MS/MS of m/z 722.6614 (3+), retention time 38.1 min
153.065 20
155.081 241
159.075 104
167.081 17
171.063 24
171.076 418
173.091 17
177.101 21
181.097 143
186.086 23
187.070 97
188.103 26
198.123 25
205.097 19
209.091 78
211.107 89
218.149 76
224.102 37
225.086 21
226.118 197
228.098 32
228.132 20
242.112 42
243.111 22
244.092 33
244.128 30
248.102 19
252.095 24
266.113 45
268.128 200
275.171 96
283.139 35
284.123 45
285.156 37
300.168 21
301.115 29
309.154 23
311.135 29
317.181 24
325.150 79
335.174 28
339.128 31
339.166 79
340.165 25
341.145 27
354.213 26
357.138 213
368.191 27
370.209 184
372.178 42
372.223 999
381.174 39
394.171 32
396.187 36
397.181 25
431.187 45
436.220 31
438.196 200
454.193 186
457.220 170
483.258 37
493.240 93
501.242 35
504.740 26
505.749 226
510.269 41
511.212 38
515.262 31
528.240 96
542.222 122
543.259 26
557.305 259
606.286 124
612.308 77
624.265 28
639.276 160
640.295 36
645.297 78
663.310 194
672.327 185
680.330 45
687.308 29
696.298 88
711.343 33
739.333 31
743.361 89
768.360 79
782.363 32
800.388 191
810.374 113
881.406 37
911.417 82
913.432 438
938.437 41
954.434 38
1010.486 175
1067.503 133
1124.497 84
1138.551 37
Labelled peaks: no assignments
ID: unidentified
Observed mass: 2164.962 Da

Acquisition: Taxon: Homo sapiens. The digest was prepared with trypsin. Acquisition instrument: LTQ Orbitrap Velos.